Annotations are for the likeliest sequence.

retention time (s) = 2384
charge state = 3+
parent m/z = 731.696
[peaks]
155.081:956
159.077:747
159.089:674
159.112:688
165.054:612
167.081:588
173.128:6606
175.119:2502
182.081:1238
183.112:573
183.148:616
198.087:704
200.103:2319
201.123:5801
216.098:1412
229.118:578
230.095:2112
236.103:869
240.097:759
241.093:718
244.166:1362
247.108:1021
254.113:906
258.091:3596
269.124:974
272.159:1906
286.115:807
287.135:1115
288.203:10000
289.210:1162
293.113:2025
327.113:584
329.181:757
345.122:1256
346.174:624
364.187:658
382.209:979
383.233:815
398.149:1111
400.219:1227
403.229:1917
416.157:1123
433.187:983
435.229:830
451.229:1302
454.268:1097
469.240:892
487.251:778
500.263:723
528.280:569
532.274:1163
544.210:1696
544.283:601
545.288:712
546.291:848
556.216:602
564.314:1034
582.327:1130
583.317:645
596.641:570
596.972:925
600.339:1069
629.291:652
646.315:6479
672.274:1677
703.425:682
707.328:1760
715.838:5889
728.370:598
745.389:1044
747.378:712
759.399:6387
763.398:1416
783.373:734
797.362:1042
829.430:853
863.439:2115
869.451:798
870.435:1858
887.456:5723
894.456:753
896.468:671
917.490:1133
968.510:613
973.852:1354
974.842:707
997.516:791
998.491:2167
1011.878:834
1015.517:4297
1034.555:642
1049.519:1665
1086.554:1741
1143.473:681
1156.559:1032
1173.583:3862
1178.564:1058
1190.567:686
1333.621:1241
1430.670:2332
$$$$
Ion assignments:
* 175.119 = y1 +R
* 288.203 = y2 +L
* 403.229 = y3 +D
* 532.274 = y4 +E
* 646.315 = y5 +N
* 759.399 = y6 +L
* 887.456 = y7 +Q
* 1015.517 = y8 +Q
* 1086.554 = y9 +A
* 1173.583 = y10 +S
* 1333.621 = y11 +C[Carbamidomethyl]
* 1430.670 = y12 +P
* 715.838 = y12 2+
* 201.123 = b2 +SL
* 272.159 = b3 +A
* 400.219 = b4 +Q
* 487.251 = b5 +S
* 600.339 = b6 +L
* 763.398 = b7 +Y
* 629.291 = y5-NH3
* 869.451 = y7-H2O
* 870.435 = y7-NH3
* 435.229 = y7-H2O 2+
* 998.491 = y8-NH3
* 1156.559 = y10-NH3
* 707.328 = y12-NH3 2+
* 183.112 = b2-H2O
* 382.209 = b4-H2O
* 469.240 = b5-H2O
* 582.327 = b6-H2O
* 745.389 = b7-H2O
* 173.128 = a2
* 244.166 = a3
* 159.077 = int(SA)
* 198.087 = int(QS-H2O)
* 200.103 = int(AQ)
* 216.098 = int(QS)
* 229.118 = int(DL)
* 230.095 = int(PC[Carbamidomethyl]-CO)
* 258.091 = int(PC[Carbamidomethyl])
* 269.124 = int(AQS-H2O)
* 287.135 = int(AQS)
* 327.113 = int(PC[Carbamidomethyl]S-H2O)
* 329.181 = int(QSL)
* 345.122 = int(PC[Carbamidomethyl]S)
* 346.174 = int(SLY-H2O)
* 364.187 = int(SLY)
* 416.157 = int(PC[Carbamidomethyl]SA)
* 672.274 = int(PC[Carbamidomethyl]SAQQ)
Candidates, best first:
* SLAQSLYPC[Carbamidomethyl]SAQQLNEDLR | 99%
Calculated mass: 2192.0532 Da
Intensity explained: 70%
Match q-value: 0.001
Measured neutral mass: 2192.066 Da
Residues the ladder does not order: S1-L2

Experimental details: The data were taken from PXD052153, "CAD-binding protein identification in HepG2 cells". Sample from Homo sapiens. enzyme=trypsin. Instrument: Q Exactive (fragmentation by HCD).